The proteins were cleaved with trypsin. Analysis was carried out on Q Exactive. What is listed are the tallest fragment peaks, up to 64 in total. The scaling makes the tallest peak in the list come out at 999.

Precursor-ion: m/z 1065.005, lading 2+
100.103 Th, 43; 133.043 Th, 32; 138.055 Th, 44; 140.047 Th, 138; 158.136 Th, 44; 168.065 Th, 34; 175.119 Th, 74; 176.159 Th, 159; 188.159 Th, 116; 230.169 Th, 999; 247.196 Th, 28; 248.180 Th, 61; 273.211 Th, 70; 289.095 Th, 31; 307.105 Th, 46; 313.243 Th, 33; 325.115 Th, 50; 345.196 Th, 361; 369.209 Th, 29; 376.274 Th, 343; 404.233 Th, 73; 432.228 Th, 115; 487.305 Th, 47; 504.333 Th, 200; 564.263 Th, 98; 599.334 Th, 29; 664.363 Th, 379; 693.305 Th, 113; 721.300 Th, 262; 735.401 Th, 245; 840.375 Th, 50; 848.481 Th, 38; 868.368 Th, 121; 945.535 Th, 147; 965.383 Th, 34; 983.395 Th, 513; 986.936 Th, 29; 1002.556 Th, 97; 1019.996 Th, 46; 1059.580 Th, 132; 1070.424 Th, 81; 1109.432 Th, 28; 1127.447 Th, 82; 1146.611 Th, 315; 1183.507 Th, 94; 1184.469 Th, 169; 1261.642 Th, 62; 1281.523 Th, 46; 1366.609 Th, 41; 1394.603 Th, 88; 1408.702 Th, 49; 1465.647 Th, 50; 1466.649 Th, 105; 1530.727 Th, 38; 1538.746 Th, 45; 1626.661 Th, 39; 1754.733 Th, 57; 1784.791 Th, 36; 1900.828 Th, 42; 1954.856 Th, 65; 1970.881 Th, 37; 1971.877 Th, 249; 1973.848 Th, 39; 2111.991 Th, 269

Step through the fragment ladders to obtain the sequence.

The precursor ion at m/z 1065.005 carries charge 2+, so its neutral mass is 2127.995 Da.

y series, read from the C-terminus, starting from water plus a proton (19.018):
y1 376.274: +357.256 = K(+229.16)
y2 504.333: +128.059 = Q
y3 664.363: +160.030 = C(+57.02)
y4 735.401: +71.038 = A
y5 848.481: +113.080 = L/I
y6 945.535: +97.054 = P
y7 1002.556: +57.021 = G
y8 1059.580: +57.024 = G
y9 1146.611: +87.031 = S
y10 1261.642: +115.031 = D
y11 1408.702: +147.060 = F
How far from the last y ion to MH+? 720.30 = an open gap

Beginning at a proton (1.007), read the b ions from the N-terminus:
b1 345.196: +344.189 = D with the terminal +229.16
b2 432.228: +87.032 = S
b4 721.300: +289.072 = perhaps C(+57.02) + E (order unknown)
b5 868.368: +147.068 = F
b6 983.395: +115.027 = D
b7 1070.424: +87.029 = S
b8 1127.447: +57.023 = G
b9 1184.469: +57.022 = G
b10 1281.523: +97.054 = P
b11 1394.603: +113.080 = L/I
b12 1465.647: +71.044 = A
(MH+ - H2O) less the final b ion: 645.35 = an open gap

So far the sequence reads [TMT6plex]-DS<289.072>FDSGGPLAC[Carbamidomethyl]QK[TMT6plex], with masses in place of the unread parts. Any L could be I.

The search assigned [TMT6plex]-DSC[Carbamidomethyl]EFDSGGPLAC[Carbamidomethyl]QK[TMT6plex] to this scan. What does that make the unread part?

289.072 = C[Carbamidomethyl]E (calculated 289.073)
Calculated mass 2127.997 Da; observed 2127.995 Da.

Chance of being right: 99%
Ion assignments: tag ion = 230.17 | b6 = 983.40 | y3 = 664.36 | b1 = 345.20 | y1 = 376.27 | y9 = 1146.61 | b4 = 721.30 | y4 = 735.40 | y2 = 504.33 | b9 = 1184.47 | y6 = 945.54 | y8 = 1059.58 | b5 = 868.37 | b2 = 432.23 | a4 = 693.31 | a3 = 564.26 | y7 = 1002.56 | b11 = 1394.60 | b8 = 1127.45 | b7 = 1070.42 | a2 = 404.23 | y10 = 1261.64 | a5 = 840.38 | b12 = 1465.65 | y11 = 1408.70 | y2-NH3 = 487.31 | b10 = 1281.52 | a11 = 1366.61 | y5 = 848.48 | b6-H2O = 965.38 | imm. C(cam) = 133.04 | int C[Carbamidomethyl]Q = 289.10 | b8-H2O = 1109.43